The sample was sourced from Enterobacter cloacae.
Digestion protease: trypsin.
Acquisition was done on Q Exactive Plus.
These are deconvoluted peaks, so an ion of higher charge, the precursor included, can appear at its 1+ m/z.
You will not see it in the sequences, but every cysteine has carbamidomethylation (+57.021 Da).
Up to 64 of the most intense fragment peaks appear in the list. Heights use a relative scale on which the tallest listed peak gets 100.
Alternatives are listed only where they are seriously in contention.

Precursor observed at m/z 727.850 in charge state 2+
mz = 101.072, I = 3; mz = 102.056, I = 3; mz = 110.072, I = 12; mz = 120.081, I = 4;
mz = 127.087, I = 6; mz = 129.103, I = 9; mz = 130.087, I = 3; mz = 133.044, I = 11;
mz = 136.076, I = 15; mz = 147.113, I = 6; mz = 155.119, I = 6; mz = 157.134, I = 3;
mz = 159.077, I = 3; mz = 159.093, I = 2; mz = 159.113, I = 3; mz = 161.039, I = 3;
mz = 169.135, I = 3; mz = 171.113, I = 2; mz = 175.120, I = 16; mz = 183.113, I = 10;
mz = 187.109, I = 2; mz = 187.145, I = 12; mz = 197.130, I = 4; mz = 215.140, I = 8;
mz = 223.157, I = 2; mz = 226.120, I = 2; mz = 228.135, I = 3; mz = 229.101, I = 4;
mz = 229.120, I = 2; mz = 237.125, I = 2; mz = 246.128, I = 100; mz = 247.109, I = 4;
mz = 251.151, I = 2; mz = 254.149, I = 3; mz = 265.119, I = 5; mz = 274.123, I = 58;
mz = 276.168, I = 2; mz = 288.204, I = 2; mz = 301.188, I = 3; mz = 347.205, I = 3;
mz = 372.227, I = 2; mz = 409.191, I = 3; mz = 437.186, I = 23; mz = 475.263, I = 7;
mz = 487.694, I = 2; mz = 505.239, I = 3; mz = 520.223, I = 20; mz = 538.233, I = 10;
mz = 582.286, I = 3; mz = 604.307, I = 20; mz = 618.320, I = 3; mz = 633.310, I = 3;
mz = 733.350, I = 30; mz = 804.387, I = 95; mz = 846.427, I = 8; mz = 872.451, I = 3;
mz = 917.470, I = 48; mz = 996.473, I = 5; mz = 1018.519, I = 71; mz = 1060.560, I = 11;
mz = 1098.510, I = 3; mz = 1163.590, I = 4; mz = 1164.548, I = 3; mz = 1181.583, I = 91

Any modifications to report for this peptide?
No, nothing to report.

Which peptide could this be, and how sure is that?
CLYTIAEEQATR - 99%

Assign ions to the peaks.
101.072 -> Imm-Q | 102.056 -> Imm-E | 133.044 -> a1+ | 136.076 -> Imm-Y | 175.120 -> y1+ | 187.145 -> int TI-CO | 197.130 -> int TI-H2O | 215.140 -> int TI | 237.125 -> int YT-CO | 246.128 -> a2+ | 247.109 -> int YT-H2O | 265.119 -> int YT | 274.123 -> b2+ | 276.168 -> y2+ | 347.205 -> y3+ | 409.191 -> a3+ | 437.186 -> b3+ | 475.263 -> y4+ | 520.223 -> b4-H2O+ | 538.233 -> b4+ | 582.286 -> y10-H2O++ | 604.307 -> y5+ | 633.310 -> b5-H2O+ | 733.350 -> y6+ | 804.387 -> y7+ | 917.470 -> y8+ | 1018.519 -> y9+ | 1164.548 -> y10-NH3+ | 1181.583 -> y10+

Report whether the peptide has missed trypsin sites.
Missed sites: 0.